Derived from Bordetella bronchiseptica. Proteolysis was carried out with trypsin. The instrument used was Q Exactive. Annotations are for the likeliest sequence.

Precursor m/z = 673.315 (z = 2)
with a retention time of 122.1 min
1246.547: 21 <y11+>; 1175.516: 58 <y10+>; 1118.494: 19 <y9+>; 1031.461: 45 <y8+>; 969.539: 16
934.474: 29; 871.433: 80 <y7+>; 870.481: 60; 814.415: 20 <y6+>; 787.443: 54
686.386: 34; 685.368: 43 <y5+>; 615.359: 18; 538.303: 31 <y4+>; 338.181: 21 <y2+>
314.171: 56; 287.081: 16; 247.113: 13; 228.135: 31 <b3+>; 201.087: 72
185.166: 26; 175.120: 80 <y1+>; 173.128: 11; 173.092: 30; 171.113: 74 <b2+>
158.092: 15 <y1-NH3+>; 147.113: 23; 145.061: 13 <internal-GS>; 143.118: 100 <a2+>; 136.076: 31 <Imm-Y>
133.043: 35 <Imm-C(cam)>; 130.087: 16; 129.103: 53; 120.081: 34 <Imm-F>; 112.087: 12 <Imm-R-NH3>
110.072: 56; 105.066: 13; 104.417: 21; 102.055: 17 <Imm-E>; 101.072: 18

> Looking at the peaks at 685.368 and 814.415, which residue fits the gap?
gap=129.047; residue=glutamate (E); residue mass=129.043

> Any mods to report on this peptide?
Yes, report carbamidomethylation on C5.

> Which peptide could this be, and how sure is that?
#1 VAGSC(+57.02)GEFSLYR [99%]
Likely also present: AELVM(+15.99)TANNVLR/2 at m/z 673.86, with b2+ at 201.087 | b3+ at 314.171 | y5+ at 615.359 | y7+ at 787.443 | y8+ at 934.474